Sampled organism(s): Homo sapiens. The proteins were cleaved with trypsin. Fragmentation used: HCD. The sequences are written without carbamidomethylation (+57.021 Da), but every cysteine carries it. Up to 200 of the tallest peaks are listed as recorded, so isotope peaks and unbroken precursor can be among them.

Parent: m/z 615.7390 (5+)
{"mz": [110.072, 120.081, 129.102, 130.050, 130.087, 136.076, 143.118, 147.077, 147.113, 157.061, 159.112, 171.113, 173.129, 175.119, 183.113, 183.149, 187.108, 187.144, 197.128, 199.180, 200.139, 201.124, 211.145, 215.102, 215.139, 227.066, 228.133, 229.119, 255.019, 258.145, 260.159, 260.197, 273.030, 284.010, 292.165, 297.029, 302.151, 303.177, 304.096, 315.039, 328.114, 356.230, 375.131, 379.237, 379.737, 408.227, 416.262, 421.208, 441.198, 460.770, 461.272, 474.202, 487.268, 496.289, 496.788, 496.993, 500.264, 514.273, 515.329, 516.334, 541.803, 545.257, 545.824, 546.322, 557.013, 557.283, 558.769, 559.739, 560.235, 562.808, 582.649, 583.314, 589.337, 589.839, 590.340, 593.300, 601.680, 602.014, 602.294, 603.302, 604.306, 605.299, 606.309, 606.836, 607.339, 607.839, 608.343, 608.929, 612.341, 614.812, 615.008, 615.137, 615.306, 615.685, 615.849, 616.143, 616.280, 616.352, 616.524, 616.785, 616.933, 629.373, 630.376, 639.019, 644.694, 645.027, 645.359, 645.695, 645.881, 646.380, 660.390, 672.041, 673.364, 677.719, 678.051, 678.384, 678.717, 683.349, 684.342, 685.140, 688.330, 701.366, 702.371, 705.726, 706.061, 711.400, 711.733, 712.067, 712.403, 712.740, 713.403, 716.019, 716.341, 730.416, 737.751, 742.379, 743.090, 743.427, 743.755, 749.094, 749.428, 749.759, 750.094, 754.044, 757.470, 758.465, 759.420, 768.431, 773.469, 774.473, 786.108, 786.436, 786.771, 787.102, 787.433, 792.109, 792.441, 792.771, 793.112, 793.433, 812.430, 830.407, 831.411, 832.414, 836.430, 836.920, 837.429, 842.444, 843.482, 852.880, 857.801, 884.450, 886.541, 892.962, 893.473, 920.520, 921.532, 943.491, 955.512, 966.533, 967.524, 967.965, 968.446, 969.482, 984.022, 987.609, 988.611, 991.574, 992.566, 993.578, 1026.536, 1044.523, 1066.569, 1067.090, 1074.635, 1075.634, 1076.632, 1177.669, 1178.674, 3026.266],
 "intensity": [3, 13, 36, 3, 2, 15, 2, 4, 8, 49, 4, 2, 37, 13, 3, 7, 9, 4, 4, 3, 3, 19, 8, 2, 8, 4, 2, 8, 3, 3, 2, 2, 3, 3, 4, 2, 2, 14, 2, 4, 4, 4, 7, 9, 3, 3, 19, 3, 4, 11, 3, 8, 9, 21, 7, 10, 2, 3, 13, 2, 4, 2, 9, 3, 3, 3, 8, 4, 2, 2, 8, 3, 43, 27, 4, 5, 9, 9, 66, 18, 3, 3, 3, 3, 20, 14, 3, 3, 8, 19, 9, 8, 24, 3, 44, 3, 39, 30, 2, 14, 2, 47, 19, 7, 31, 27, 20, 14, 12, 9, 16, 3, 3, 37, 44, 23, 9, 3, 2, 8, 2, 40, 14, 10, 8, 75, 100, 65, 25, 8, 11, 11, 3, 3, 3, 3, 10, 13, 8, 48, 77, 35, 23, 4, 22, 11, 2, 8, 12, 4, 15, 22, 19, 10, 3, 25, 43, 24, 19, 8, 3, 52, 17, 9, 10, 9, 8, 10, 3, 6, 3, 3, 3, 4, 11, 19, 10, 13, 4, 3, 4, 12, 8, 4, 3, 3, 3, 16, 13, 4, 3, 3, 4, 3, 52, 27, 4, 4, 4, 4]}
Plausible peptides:
* KVAGMDVELTVEERNLLSVAYKNVIGAR (99%)
PTMs: none | Molecular formula: C134H228N38O42S | Error: -0.3 ppm | Intensity explained: 62% | Protein: 14-3-3 protein epsilon (YWHAE, P62258) | Protein positions: 29-56
Marked peaks: 175.119 y1, 303.177 y3, 416.262 y4, 515.329 y5, 629.373 y6, 757.470 y7, 379.237 y7++, 460.770 y8++, 991.574 y9, 496.289 y9++, 545.824 y10++, 1177.669 y11, 589.337 y11++, 645.881 y12++, 601.680 y16+++, 966.533 y17++, 644.694 y17+++, 677.719 y18+++, 711.400 y19+++, 749.094 y20+++, 792.109 y21+++, 356.230 b4, 487.268 b5, 602.294 b6, 701.366 b7, 830.407 b8, 943.491 b9, 836.430 b15++, 892.962 b16++, 967.524 b27+++, 211.145 b2-NH3, 683.349 b7-H2O, 684.342 b7-NH3, 1026.536 b10-H2O, 884.450 b16-NH3++, 984.022 b18-H2O++, 143.118 internal-VA-CO, 159.112 internal-SV-CO, 171.113 internal-VA, 173.129 internal-TV-CO, 183.113 internal-TV-H2O, 187.108 internal-SV, 187.144 internal-LT-CO, 197.128 internal-LT-H2O, 200.139 internal-NL-CO, 201.124 internal-TV, 215.102 internal-DV, 215.139 internal-LT, 228.133 internal-NL, 229.119 internal-VE, 258.145 internal-SVA, 292.165 internal-YK, 304.096 internal-GMD, 375.131 internal-AGMD, 421.208 internal-SVAY, 136.076 imm(Y), 379.737 y7++ isotope, 461.272 y8++ isotope, 496.788 y9++ isotope, 516.334 y5 isotope, 546.322 y10++ isotope, 589.839 y11++ isotope, 590.340 y11++ 2nd isotope, 602.014 y16+++ isotope, 603.302 b6 isotope, 604.306 b6 2nd isotope, 630.376 y6 isotope, 645.027 y17+++ isotope, 645.359 y17+++ 2nd isotope, 645.695 y17+++ 3rd isotope, 646.380 y12++ isotope, 678.051 y18+++ isotope, 678.384 y18+++ 2nd isotope, 678.717 y18+++ 3rd isotope, 702.371 b7 isotope, 711.733 y19+++ isotope, 712.067 y19+++ 2nd isotope, 712.403 y19+++ 3rd isotope, 749.428 y20+++ isotope, 749.759 y20+++ 2nd isotope, 750.094 y20+++ 3rd isotope, 792.441 y21+++ isotope, 792.771 y21+++ 2nd isotope, 793.112 y21+++ 3rd isotope, 831.411 b8 isotope, 832.414 b8 2nd isotope, 1178.674 y11 isotope